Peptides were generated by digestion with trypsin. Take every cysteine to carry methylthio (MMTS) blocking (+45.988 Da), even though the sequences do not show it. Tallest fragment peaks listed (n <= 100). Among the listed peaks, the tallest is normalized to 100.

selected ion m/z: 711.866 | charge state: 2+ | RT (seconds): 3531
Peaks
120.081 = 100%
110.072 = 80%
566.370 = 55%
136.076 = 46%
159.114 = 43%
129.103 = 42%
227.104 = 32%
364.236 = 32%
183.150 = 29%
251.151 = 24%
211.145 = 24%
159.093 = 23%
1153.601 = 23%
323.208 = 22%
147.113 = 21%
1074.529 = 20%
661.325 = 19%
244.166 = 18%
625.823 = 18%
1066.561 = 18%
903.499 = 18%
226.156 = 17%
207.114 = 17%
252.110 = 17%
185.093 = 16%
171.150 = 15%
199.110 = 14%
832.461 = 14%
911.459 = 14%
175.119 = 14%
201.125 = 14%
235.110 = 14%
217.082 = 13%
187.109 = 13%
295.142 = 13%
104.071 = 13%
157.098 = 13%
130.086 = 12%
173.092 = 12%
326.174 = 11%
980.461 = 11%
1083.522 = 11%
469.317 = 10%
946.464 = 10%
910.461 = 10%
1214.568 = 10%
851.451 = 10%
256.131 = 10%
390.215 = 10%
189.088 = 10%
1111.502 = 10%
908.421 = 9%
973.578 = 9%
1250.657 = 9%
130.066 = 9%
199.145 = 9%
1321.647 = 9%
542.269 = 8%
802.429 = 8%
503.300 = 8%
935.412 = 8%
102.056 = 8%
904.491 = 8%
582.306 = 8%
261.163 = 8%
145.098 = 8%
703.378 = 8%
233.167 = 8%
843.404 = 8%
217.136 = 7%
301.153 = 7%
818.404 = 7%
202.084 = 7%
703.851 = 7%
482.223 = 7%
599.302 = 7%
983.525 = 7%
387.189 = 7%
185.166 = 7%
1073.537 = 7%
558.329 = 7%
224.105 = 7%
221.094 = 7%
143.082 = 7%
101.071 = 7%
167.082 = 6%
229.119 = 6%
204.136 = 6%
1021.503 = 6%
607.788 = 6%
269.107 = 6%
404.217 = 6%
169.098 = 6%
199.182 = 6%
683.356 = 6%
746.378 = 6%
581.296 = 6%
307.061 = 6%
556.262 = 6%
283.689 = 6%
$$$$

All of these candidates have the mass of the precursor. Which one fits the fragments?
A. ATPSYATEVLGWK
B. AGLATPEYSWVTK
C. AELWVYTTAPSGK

Answer: A

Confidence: 99%
Assignments: immonium E (102.056); y1-H2O+ (129.103); y1-NH3+ (130.086); immonium Y (136.076); a2+ (145.098); y1+ (147.113); immonium W (159.093); b2+ (173.092); y3+ (390.215); y4+ (503.300); y11++ (625.823); y7+ (832.461); y8+ (903.499); y9+ (1066.561); y10+ (1153.601); y11+ (1250.657)